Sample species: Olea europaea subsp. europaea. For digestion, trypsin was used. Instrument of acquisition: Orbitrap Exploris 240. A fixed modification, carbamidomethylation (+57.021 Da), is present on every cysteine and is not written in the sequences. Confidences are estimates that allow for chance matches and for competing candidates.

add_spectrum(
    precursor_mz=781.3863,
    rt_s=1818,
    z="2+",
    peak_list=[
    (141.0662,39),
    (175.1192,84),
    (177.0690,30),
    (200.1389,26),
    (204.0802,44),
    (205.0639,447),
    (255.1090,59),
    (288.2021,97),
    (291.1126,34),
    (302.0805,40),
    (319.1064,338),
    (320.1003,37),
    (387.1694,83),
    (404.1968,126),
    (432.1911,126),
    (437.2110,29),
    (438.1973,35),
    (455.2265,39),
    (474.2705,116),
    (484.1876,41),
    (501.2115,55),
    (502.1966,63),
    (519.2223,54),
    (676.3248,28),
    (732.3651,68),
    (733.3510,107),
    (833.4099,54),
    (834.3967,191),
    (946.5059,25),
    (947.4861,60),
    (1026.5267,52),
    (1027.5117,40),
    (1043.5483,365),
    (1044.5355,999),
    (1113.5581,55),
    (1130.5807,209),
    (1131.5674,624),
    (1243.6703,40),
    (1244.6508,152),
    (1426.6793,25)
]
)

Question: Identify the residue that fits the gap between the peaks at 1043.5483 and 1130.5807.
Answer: The observed gap, 87.0324, agrees with the residue mass of serine (S), 87.0320.

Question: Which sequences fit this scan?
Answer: M[Oxidation]GNISPLTGSNGEIR
Posterior probability: 0.99
Also possible: none

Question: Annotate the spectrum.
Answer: [(141.0662, "b2-CH4SO"), (175.1192, "y1"), (177.0690, "a2"), (205.0639, "b2"), (255.1090, "b3-CH4SO"), (288.2021, "y2"), (291.1126, "a3"), (302.0805, "b3-NH3"), (319.1064, "b3"), (404.1968, "a4"), (432.1911, "b4"), (455.2265, "b5-CH4SO"), (474.2705, "y4"), (501.2115, "b5-H2O"), (502.1966, "b5-NH3"), (519.2223, "b5"), (732.3651, "y7"), (833.4099, "y8"), (946.5059, "y9"), (1026.5267, "y10-NH3"), (1043.5483, "y10"), (1113.5581, "y11-NH3"), (1130.5807, "y11"), (1243.6703, "y12")]

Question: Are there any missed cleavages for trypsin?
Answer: No, none.

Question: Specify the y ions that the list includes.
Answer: y1, y2, y4, y7, y8, y9, y10, y11 and y12.

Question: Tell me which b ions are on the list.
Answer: b2, b3, b4 and b5.

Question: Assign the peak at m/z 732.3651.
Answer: The peak at m/z 732.3651 is the ion y7, which here means the last 7 residues (GSNGEIR), charge 1+.